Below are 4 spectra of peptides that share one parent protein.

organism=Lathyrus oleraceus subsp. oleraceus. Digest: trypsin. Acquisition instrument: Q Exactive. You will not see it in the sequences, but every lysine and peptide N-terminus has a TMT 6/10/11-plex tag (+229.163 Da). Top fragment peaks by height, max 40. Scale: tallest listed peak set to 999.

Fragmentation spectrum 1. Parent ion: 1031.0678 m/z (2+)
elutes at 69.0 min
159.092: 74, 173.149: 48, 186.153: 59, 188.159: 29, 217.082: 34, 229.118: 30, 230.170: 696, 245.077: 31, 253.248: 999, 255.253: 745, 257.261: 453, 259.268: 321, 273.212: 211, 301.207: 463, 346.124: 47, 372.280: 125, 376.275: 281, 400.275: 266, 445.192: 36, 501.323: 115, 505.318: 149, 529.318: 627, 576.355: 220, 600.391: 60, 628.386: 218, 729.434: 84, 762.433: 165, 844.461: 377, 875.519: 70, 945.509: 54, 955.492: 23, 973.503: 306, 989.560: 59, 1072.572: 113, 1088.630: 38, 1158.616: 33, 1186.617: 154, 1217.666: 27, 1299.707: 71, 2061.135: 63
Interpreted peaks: 230.170 tag ion | 529.318 b3 | 301.207 b1 | 844.461 b6 | 973.503 b7 | 376.275 y1 | 400.275 b2 | 576.355 y3 | 628.386 b4 | 273.212 a1 | 762.433 y4 | 1186.617 b9 | 505.318 y2 | 372.280 a2 | 501.323 a3 | 1072.572 b8 | 729.434 b5 | 159.092 W immonium | 1299.707 b10 | 875.519 y5 | 2061.135 p | 600.391 a4 | 989.560 y6 | 945.509 a7 | 346.124 TDE internal | 1088.630 y7 | 445.192 EVTD internal | 217.082 TD internal | 1158.616 a9 | 245.077 DE internal | 229.118 VE internal | 1217.666 y8 | 955.492 b7-H2O
Sequence: AVEVTDEVNLWAEK
Probability: 99%

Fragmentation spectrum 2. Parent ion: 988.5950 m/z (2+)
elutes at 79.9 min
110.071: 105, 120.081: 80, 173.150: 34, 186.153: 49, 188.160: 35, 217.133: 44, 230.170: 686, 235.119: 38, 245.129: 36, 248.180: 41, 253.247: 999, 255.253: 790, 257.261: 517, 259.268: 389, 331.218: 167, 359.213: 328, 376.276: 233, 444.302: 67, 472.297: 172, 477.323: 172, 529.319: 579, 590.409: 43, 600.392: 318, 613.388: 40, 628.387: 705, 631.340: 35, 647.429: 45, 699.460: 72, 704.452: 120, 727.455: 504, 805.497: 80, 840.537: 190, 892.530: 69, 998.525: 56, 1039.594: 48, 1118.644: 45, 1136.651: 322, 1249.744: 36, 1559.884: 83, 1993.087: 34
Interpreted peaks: 628.387 b4 | 230.170 tag ion | 529.319 b3 | 727.455 b5 | 359.213 b1 | 1136.651 y9 | 600.392 a4 | 376.276 y1 | 840.537 b6 | 477.323 y2 | 472.297 b2 | 331.218 a1 | 704.452 y5 | 805.497 y6 | 120.081 F immonium | 699.460 a5 | 892.530 y7 | 444.302 a2 | 1039.594 y8 | 1118.644 y9-H2O | 647.429 y4 | 217.133 PF-CO internal | 590.409 y3 | 245.129 PF internal | 1249.744 y10
Sequence: ELGVVLPFSTGGLTK
Probability: 99%

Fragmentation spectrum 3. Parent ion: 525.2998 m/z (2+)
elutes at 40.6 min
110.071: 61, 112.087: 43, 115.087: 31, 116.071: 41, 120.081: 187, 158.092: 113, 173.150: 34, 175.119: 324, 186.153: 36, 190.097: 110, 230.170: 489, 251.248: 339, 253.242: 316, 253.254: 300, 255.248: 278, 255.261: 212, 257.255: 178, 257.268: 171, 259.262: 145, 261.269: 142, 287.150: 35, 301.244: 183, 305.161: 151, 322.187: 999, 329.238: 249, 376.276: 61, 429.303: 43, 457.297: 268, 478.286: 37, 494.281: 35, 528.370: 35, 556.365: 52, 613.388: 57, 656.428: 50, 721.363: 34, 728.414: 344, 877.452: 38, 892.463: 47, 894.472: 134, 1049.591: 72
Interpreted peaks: 322.187 y2 | 230.170 tag ion | 728.414 b5 | 175.119 y1 | 457.297 b2 | 329.238 b1 | 120.081 F immonium | 301.244 a1 | 305.161 y2-NH3 | 158.092 y1-NH3 | 1049.591 p | 613.388 b4 | 556.365 b3 | 429.303 a2 | 112.087 R-NH3 immonium | 528.370 a3 | 721.363 y6
Sequence: VQVGDFR
Probability: 99%

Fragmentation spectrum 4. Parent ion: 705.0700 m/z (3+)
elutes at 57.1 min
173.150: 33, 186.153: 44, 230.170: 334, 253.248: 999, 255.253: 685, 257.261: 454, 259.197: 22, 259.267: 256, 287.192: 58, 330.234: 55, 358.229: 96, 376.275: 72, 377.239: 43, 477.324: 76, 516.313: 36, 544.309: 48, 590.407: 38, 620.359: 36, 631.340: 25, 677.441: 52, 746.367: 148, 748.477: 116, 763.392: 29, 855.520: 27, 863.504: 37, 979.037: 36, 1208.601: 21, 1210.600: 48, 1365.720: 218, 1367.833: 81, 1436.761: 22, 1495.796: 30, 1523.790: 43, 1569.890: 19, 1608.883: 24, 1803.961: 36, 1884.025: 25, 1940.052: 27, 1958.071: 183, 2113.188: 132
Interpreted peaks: 230.170 tag ion | 1365.720 b8 | 746.367 b5 | 2113.188 p | 748.477 y5 | 358.229 b2 | 1367.833 y8 | 477.324 y2 | 376.275 y1 | 287.192 b1 | 330.234 a2 | 677.441 y4 | 544.309 b3 | 1523.790 b10 | 590.407 y3 | 863.504 y6 | 516.313 a3 | 620.359 DKF internal | 1495.796 a10 | 631.340 b4 | 1436.761 b9 | 259.197 a1 | 1569.890 y10
Sequence: GAWSDKFDASLTK
Probability: 99%

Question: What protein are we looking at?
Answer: Serpin domain-containing protein (KIW84_051541, A0A9D4WMC9, Pisum sativum).

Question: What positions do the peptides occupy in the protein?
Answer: AVEVTDEVNLWAEK (132-145), GAWSDKFDASLTK (176-188), VQVGDFR (271-277), ELGVVLPFSTGGLTK (295-309).

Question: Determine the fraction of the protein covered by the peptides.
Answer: That is 49 of 390 residues, so 13%.